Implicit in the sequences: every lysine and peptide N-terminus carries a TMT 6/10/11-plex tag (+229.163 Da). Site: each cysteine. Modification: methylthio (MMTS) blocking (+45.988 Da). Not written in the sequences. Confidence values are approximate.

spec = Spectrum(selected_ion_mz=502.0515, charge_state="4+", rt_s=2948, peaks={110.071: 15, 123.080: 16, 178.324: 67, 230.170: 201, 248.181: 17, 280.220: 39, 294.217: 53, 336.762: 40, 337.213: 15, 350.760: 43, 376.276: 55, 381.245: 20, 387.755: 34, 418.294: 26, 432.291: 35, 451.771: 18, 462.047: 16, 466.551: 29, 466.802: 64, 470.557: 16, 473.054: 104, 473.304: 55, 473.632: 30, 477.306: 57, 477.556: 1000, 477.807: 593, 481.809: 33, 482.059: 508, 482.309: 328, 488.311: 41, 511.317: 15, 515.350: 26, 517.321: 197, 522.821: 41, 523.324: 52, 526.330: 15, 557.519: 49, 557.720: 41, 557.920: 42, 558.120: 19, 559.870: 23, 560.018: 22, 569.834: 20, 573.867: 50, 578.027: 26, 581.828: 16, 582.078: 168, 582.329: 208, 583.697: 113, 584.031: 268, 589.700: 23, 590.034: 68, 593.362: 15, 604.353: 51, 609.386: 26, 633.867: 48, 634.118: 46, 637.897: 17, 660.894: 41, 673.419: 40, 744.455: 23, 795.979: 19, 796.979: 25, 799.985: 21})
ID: KIYS[Phospho]TLAGTRK, probability 0.98
Chemical formula: C79[13C]12H157N19[15N]3O25P | Monoisotopic mass: 2004.1741 Da | Precursor error: +1.4 ppm | Share of listed intensity explained: 49% | Protein's organism: Mus musculus | Precursor neutral mass: 2004.177 Da | Residues the ladder does not order: T5-L6, A7-R10
Ions assigned:
477.556	p-H3PO4^4
477.807	p-H3PO4^4 isotope
230.170	intact tag
517.321	b5-H3PO4^2
466.802	b4-H3PO4^2
376.276	y1
294.217	b1^2
523.324	y8-H3PO4^2 isotope
604.353	y9-H3PO4^2
573.867	b6-H3PO4^2
350.760	b2^2
488.311	y7^2
522.821	y8-H3PO4^2
660.894	y10-H3PO4^2
673.419	y4-NH3
432.291	b3^2
515.350	y2-NH3
609.386	b7-H3PO4^2
744.455	y5-NH3
381.245	y5^2
637.897	b8-H3PO4^2
337.213	y4-NH3^2

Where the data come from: Sampled organism(s): Mus musculus. Experimental condition: strain: C57BL/6J; material: quadriceps muscle; extract: TiO2 phosphopeptide enrichment (acetyl-lysine flow-through); sex: male; mixed groups: young, aged, aged + Corylin, pooled reference. Proteins were subjected to digestion with trypsin. For these measurements the instrument was Orbitrap Fusion Lumos.